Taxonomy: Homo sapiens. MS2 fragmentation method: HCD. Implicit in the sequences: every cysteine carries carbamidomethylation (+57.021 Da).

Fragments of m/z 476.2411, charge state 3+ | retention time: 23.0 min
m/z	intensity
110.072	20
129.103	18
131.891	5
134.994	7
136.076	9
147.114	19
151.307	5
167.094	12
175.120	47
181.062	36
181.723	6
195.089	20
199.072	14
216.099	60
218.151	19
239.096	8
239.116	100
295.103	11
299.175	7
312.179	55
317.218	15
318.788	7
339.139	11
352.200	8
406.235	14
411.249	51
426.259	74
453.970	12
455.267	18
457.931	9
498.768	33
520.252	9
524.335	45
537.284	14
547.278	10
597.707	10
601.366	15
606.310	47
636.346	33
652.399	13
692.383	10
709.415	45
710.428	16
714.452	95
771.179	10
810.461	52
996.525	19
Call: SQTNGETGQLVHR - 99%
Molecular formula: C57H95N21O22
Calculated monoisotopic mass: 1425.6961 Da
Backbone bonds with an ion: 9 of 12
Taxon: Homo sapiens
Order taken from the database: S1-Q2, T3-N4, G5-E6
What each peak is:
* 175.12 = y1 +R
* 312.18 = y2 +H
* 411.25 = y3 +V
* 524.34 = y4 +L
* 652.40 = y5 +Q
* 709.42 = y6 +G
* 810.46 = y7 +T
* 996.53 = y9 +GE
* 498.77 = y9 2+
* 606.31 = y11 2+ +TN
* 216.10 = b2 +SQ
* 692.38 = y6-NH3
* 547.28 = y10-NH3 2+
* 199.07 = b2-NH3
* 299.18 = int(GQL)
* 110.07 = imm. H